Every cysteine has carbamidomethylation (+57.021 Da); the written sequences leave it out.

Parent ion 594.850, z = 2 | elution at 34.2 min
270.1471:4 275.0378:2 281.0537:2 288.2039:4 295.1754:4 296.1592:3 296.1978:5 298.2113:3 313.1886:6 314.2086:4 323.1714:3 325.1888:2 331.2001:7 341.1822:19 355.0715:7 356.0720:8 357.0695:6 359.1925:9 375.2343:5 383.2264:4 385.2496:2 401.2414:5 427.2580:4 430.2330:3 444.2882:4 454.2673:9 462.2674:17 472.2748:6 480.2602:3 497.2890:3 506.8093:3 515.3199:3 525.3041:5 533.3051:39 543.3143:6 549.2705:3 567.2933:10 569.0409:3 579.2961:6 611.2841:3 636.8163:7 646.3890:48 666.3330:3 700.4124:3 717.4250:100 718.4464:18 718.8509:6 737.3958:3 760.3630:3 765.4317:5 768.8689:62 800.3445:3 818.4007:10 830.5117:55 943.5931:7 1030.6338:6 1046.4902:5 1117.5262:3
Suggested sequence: ASSLLALASSLR (confidence 0.99)
Mods: none
Calculated monoisotopic mass: 1187.6874 Da
Share of listed intensity explained: 61%
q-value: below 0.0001
Organism: Myxococcus xanthus
Observed mass: 1187.685 Da
Interpreted peaks: 288.2039 y2 | 296.1978 internal SLL-H2O | 298.2113 internal LLA | 314.2086 internal SLL | 331.2001 a4 | 341.1822 b4-H2O | 359.1925 b4 | 375.2343 y3 | 401.2414 internal SSLL | 454.2673 b5-H2O | 462.2674 y4 | 472.2748 b5 | 506.8093 y10-H2O^2 | 515.3199 a6 | 525.3041 b6-H2O | 533.3051 y5 | 543.3143 b6 | 646.3890 y6 | 717.4250 y7 | 830.5117 y8 | 943.5931 y9 | 1030.6338 y10

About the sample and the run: Species sampled: Myxococcus xanthus DK 1622. The sample: strain: DK1622 background; material: cells. Proteins were proteolysed with trypsin. The peptide ions were fragmented by HCD; the mass spectrometer was Orbitrap Exploris 480.